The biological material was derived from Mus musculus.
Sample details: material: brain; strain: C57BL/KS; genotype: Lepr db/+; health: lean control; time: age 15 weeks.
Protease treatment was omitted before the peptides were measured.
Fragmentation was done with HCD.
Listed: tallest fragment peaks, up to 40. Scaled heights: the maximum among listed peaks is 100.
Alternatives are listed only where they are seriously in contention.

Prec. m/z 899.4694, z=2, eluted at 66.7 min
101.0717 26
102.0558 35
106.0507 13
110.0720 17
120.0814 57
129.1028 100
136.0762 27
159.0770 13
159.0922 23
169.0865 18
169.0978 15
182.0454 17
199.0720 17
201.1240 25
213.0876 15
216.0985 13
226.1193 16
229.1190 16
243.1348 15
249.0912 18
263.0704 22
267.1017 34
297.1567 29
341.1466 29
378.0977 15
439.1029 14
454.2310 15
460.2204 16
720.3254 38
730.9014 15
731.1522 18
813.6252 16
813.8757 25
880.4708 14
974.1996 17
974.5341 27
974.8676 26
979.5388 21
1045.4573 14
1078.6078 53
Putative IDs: {"PAQYIAVHVVPDQLM(ox)T": "90%"}
Modifications: oxidation on M15; Molecular formula: C81H128N20O24S; Monoisotopic mass: 1796.9131 Da; Mass error: +6.2 ppm; Matched intensity: 41%; Protein match: Macrophage migration inhibitory factor (Mif, P34884); Protein positions: 34-49; Precursor neutral mass: 1796.924 Da; Stretches of unproven order: P1-A2, I5-H8, P11-L14, M15-T16
Explained peaks:
ion	m/z
b10	1078.6078
y6	720.3254
y1-H2O	102.0558
y2	267.1017
b3	297.1567
int(PDQ)	341.1466
imm(Y)	136.0762
imm(Q)	101.0717
b9	979.5388
y2-H2O	249.0912
imm(H)	110.0720
b4	460.2204
b2	169.0978
int(PDQL)	454.2310
b8	880.4708